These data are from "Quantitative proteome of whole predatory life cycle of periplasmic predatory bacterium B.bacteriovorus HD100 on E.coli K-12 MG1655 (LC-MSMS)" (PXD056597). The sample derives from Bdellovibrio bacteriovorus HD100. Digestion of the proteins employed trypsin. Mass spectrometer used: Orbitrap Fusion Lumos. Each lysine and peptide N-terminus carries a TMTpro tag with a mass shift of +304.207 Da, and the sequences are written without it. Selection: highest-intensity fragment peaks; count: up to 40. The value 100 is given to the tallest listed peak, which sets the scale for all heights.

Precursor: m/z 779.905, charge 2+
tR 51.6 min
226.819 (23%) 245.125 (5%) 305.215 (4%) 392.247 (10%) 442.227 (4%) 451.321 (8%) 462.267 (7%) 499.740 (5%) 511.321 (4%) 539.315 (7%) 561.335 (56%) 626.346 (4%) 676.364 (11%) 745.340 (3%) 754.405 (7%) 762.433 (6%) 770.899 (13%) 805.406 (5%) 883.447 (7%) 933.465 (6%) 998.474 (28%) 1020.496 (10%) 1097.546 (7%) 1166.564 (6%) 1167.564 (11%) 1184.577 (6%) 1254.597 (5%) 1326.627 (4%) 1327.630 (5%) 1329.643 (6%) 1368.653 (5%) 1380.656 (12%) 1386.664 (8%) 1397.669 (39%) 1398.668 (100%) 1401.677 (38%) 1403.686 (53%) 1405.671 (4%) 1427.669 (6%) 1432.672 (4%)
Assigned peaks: y2-NH3 (245.13), cleaved tag (305.22), b1 (392.25), y4 (462.27), a2 (511.32), b2 (539.32), y5 (561.34), b3 (626.35), y6 (676.36), b4 (754.41), parent-H2O++ (770.90), y7 (805.41), b5 (883.45), y8 (933.47), b6 (998.47), y9 (1020.50), b7 (1097.55), b8-H2O (1166.56), y10 (1167.56), b8 (1184.58)
Rank 1: SFSQEDVSISR (high)
Monoisotopic mass: 1557.7959 Da | Explained intensity: 38% | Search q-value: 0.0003 | Protein's organism: Bdellovibrio bacteriovorus